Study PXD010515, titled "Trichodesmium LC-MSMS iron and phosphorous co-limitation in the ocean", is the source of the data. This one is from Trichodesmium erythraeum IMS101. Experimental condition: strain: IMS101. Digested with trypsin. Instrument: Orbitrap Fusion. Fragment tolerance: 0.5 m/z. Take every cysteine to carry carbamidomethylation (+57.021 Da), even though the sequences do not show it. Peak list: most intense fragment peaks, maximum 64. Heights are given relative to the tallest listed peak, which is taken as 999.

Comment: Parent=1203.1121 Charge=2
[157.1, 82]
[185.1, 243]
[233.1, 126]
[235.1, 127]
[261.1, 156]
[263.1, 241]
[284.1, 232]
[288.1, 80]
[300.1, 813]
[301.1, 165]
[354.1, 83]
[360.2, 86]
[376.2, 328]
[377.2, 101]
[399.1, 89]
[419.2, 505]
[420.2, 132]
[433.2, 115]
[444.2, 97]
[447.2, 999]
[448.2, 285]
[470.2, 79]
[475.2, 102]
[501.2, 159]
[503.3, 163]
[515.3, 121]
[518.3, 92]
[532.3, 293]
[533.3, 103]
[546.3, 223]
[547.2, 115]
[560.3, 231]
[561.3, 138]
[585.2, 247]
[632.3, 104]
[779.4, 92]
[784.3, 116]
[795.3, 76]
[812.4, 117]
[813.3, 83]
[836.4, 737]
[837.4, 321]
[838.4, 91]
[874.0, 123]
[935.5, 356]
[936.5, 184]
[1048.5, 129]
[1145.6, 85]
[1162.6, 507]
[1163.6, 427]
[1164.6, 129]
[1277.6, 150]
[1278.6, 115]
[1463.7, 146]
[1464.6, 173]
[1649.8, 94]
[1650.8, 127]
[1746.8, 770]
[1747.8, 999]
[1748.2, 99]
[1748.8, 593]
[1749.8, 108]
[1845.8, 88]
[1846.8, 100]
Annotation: 288.1 is y2 +IR, 503.3 is y4 +NT, 632.3 is y5 +E, 779.4 is y6 +F, 836.4 is y7 +G, 935.5 is y8 +V, 1048.5 is y9 +L, 1162.6 is y10 +N, 1277.6 is y11 +D, 1463.7 is y12 +W, 1649.8 is y14 +GE, 1746.8 is y15 +P, 874.0 is y15^2+, 1845.8 is y16 +V, 185.1 is b2 +AL, 300.1 is b3 +D, 447.2 is b4 +F, 560.3 is b5 +I, 1145.6 is y10-NH3, 795.3 is b8-H2O, 157.1 is a2, 419.2 is a4, 532.3 is a5, 448.2 is b4 isotope, 837.4 is y7 isotope, 936.5 is y8 isotope, 1163.6 is y10 isotope, 1278.6 is y11 isotope, 1747.8 is y15 isotope, 1846.8 is y16 isotope
ID: ALDFIVPGEWDNLVGFENTIR
Confidence: secure, 99%
Other possibilities: nothing close
Elemental formula: C111H165N27O33
Calculated mass: 2404.2063 Da
Error: +1.4 ppm
Intensity explained: 65%
Backbone bonds with an ion: 16 of 20
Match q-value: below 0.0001
Protein match: Uncharacterized protein (Tery_1809, Q114K8)
Protein positions: 24-44
Taxon: Trichodesmium erythraeum
Order taken from the database: A1-L2, G8-E9, N18-T19, I20-R21